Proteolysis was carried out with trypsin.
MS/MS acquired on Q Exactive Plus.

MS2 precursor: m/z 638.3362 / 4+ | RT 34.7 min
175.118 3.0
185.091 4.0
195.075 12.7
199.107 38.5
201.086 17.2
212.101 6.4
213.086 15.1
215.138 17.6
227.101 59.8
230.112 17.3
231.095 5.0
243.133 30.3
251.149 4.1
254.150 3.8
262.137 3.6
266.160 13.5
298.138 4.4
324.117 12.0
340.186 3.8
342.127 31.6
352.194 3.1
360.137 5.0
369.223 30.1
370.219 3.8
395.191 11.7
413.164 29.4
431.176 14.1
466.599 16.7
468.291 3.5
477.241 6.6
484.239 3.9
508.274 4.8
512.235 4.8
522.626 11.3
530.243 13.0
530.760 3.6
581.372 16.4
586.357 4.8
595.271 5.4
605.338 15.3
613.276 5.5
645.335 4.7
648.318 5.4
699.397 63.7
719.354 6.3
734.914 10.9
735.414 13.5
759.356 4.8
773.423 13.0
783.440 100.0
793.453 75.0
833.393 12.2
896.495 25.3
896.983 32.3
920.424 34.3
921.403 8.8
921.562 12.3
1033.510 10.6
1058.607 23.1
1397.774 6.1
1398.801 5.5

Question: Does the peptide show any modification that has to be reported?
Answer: No modification to report.

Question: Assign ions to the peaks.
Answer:
mz,ion
175.118,y1
199.107,internal PE-CO
201.086,internal EA
212.101,internal TQ-H2O
213.086,b2-H2O
215.138,internal EI-CO
227.101,internal PE
230.112,internal TQ
231.095,b2
243.133,internal EI
251.149,internal IH
266.160,internal HK
298.138,internal EPA
340.186,y6-NH3²⁺
342.127,b3-H2O
352.194,y3-NH3
360.137,b3
369.223,y3
395.191,internal PEPA
413.164,b4-H2O
431.176,b4
466.599,y12³⁺
468.291,y4
477.241,internal PEIH
508.274,internal PAPEI
512.235,b5-H2O
522.626,y14³⁺
530.243,b5
581.372,y5
586.357,y10²⁺
605.338,internal PEIHK
613.276,b6-H2O
645.335,internal PAPEIH
699.397,y12²⁺
734.914,y13²⁺
735.414,y13²⁺ isotope
759.356,b7
783.440,y14²⁺
793.453,y7
896.495,y16²⁺
1033.510,b19-NH3²⁺
1058.607,y9
1397.774,y12

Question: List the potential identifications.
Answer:
1. ETEAVTQPEPAPEIHKPDIVPPR	99%

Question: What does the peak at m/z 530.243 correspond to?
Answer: The m/z 530.243 peak is b5, meaning the first 5 residues (ETEAV), charge 1+.

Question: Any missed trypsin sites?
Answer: None.